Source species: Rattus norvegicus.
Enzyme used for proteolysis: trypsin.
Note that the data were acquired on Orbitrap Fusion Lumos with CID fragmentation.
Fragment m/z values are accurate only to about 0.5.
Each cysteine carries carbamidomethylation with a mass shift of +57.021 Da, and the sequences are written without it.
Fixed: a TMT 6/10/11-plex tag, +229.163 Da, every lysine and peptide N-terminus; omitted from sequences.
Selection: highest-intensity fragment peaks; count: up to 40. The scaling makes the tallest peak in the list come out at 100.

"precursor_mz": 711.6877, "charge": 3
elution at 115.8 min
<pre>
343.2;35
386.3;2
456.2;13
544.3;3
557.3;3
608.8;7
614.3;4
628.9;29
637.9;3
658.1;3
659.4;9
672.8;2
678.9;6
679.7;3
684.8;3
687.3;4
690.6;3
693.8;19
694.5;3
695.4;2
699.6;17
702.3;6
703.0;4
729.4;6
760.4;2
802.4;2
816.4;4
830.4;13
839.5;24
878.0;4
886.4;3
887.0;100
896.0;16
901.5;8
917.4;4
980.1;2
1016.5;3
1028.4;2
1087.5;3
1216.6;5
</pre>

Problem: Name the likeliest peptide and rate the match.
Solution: VAEESGVDAETSDGTLPAR
Posterior probability: 99%

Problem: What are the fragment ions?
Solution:
887.0,b16-18^2
343.2,y3
839.5,b15^2
693.8,b12-18^2
896.0,b16^2
830.4,b15-18^2
456.2,y4
659.4,b11^2
901.5,b7
608.8,b10^2
729.4,y7
1216.6,b10
614.3,y6
816.4,y8
917.4,y9
703.0,b12^2
1016.5,b8
1087.5,b9
544.3,b9^2
557.3,y5
760.4,b13^2
1028.4,y10-18
980.1,b18^2
802.4,b6

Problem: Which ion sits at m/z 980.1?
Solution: The peak at m/z 980.1 is the ion b18^2, which here means the first 18 residues (VAEESGVDAETSDGTLPA), charge 2+.

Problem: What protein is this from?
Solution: P-type phospholipid transporter (Abca1, A0A8I5ZLK5), residues 1253 to 1271.

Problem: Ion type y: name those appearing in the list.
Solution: y3, y4, y5, y6, y7, y8 and y9.

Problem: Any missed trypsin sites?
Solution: None.